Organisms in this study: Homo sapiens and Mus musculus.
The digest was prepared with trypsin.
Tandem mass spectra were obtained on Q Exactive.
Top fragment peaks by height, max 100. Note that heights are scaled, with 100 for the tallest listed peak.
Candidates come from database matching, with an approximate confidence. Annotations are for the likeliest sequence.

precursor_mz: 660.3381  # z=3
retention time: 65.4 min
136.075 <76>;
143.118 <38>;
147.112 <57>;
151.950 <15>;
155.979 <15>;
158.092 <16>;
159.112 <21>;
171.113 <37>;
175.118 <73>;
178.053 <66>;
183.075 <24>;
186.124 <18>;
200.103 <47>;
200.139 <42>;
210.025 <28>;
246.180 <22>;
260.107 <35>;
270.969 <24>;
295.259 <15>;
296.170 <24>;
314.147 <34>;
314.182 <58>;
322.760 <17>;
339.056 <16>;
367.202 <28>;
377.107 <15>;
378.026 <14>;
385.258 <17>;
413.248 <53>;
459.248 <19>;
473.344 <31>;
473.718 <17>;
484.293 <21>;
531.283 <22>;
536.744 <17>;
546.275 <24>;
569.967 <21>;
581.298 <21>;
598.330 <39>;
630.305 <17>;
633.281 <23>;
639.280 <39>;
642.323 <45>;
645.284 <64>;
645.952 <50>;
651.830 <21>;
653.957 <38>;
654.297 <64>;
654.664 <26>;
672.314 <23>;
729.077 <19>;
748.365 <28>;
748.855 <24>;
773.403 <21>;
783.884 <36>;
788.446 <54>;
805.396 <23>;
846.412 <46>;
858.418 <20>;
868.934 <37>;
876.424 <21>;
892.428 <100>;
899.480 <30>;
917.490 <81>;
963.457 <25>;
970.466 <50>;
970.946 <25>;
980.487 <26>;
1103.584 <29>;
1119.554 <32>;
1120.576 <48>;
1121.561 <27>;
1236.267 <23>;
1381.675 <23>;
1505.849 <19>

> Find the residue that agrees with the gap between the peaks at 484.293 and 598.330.
Peak-to-peak difference 114.037; matches asparagine (N), residue mass 114.043.

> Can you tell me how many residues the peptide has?
19 residues long.

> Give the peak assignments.
  147.112 y1
  246.180 y2
  473.344 y4
  788.446 y7
  917.490 y8
  459.248 y8^2
  1103.584 y10
  1381.675 y12
  748.365 y13^2
  783.884 y14^2
  868.934 y16^2
  314.182 b4
  413.248 b5
  484.293 b6
  598.330 b7
  876.424 b9
  963.457 b10
  899.480 y8-18
  296.170 b4-18
  581.298 b7-17
  858.418 b9-18
  473.718 b10-17^2
  654.664 precursor-17^3
  136.075 immonium Y

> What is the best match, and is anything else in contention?
GGKAVANYDSVEEGEKVVK
Match confidence: 0.99

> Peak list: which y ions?
y1, y2, y4, y7, y8, y10, y12, y13, y14 and y16.

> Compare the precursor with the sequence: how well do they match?
Calculated m/z: 660.3409; error: -4.2 ppm.

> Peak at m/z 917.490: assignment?
You are looking at y8 at m/z 917.490, which corresponds to the last 8 residues (EEGEKVVK), charge 1+.